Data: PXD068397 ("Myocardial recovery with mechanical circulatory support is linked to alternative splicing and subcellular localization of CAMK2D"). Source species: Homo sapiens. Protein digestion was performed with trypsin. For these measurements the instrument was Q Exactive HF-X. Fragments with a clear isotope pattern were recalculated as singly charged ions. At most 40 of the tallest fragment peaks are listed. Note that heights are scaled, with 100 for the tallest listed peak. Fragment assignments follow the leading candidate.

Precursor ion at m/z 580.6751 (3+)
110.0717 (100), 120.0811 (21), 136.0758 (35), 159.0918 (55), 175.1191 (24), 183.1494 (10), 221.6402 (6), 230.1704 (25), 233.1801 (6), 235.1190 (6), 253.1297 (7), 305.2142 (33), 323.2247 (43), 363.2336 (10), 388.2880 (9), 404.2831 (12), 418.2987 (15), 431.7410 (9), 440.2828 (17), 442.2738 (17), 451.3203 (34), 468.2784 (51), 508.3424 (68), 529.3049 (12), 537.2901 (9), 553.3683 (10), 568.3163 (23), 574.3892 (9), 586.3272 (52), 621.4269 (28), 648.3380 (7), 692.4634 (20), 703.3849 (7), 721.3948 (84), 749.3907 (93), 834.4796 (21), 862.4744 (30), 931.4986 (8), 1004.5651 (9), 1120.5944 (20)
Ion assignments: Imm-H (110.0717); Imm-Y (136.0758); Imm-W (159.0918); b1++ (221.6402); intact tag (305.2142); b5++ (431.7410); b1 (442.2738); y1 (451.3203); y2 (508.3424); b2 (529.3049); b3-H2O (568.3163); b3 (586.3272); y3 (621.4269); y4 (692.4634); a4 (721.3948); b4 (749.3907); a5 (834.4796); b5 (862.4744)
Candidate: (tmtpro)-HSGYLWAIGK(tmtpro), probability 0.99
Modified residues: a TMTpro tag on the N-terminus and a TMTpro tag on K10
Molecular formula: C70[13C]14H128N16[15N]4O19
Calculated mass: 1739.0016 Da
Bonds covered: 9 of 9
Taxon: Homo sapiens
Order not shown by the fragments: none